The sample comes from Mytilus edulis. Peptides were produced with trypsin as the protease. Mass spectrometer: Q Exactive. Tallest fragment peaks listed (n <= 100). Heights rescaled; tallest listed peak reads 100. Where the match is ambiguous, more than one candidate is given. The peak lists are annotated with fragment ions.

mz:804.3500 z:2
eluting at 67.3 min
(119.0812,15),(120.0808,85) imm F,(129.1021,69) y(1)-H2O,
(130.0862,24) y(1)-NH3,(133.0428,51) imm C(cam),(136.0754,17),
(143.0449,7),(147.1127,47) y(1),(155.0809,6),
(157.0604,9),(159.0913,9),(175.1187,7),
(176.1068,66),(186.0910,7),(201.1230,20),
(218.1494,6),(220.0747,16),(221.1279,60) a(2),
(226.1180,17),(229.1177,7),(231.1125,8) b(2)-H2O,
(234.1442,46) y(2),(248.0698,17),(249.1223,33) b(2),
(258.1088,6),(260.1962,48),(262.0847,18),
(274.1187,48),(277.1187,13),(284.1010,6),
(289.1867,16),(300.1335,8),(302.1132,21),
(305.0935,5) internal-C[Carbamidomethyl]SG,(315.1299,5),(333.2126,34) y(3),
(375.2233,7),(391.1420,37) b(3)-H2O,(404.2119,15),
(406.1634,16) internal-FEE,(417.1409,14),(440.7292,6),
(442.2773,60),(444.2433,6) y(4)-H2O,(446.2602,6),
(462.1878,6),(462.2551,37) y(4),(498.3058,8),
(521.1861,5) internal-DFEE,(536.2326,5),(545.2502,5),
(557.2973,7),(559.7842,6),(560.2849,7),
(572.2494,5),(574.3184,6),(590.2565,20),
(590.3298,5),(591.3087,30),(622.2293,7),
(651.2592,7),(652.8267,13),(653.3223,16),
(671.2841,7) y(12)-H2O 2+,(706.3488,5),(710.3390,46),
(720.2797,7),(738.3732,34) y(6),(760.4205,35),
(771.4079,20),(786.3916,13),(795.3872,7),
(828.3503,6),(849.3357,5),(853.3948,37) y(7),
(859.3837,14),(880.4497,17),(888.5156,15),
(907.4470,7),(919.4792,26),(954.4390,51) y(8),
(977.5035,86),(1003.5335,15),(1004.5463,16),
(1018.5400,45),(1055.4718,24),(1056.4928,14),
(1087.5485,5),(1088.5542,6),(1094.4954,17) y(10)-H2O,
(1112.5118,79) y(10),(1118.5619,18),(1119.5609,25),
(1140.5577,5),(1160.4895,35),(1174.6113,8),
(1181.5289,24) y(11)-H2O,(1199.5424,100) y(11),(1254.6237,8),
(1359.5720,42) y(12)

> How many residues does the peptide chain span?
Residues: 14.

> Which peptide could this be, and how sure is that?
FTC[Carbamidomethyl]SGTTDFEEVSK [very high, 99%]